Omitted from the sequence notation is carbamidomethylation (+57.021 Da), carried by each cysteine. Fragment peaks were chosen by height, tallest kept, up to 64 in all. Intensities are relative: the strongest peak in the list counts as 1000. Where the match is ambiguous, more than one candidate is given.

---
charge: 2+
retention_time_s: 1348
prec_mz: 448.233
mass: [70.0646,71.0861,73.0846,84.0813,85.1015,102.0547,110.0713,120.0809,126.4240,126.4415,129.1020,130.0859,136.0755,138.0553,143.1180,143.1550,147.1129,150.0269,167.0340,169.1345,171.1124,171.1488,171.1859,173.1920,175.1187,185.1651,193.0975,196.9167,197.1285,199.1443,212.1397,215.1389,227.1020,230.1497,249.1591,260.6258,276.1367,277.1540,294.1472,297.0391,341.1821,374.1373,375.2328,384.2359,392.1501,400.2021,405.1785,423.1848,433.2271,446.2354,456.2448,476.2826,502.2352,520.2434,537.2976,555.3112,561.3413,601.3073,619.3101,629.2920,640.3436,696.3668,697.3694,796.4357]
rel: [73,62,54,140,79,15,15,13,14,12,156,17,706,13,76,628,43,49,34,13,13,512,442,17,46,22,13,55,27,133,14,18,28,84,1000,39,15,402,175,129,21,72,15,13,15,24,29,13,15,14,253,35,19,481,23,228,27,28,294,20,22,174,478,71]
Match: YIVPEM[+15.9949]K
Confidence: 99%
Lower-ranked matches: nothing close
Modified residues: oxidation on M6 | Calculated mass: 894.4521 Da | Bond coverage: 5 of 6 | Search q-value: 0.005 | Neutral mass: 894.451 Da | Residues the ladder does not order: Y1-I2
Annotated peaks: 70.0646 [imm(P)] | 84.0813 [imm(K-NH3)] | 102.0547 [imm(E)] | 129.1020 [y1-H2O] | 130.0859 [y1-NH3] | 136.0755 [imm(Y)] | 147.1129 [y1] | 169.1345 [int. VP-CO] | 197.1285 [int. VP] | 227.1020 [int. PE] | 230.1497 [y2-CH4SO] | 249.1591 [a2] | 260.6258 [y4++] | 276.1367 [y2-H2O] | 277.1540 [b2] | 294.1472 [y2] | 374.1373 [int. PEM[+15.9949]] | 405.1785 [y3-H2O] | 423.1848 [y3] | 456.2448 [y4-CH4SO] | 502.2352 [y4-H2O] | 520.2434 [y4] | 555.3112 [y5-CH4SO] | 601.3073 [y5-H2O] | 619.3101 [y5]

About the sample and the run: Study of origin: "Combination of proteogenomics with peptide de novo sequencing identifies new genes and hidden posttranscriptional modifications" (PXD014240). In terms of species, the sample is from Sordaria macrospora. Sample conditions: strain: R19027 (wild type); genotype: wild type; genome: PRJNA391581; material: mycelium; time: 7 days; medium: BMM liquid medium; method: trypsin digestion, pH 8. The digesting enzyme was trypsin.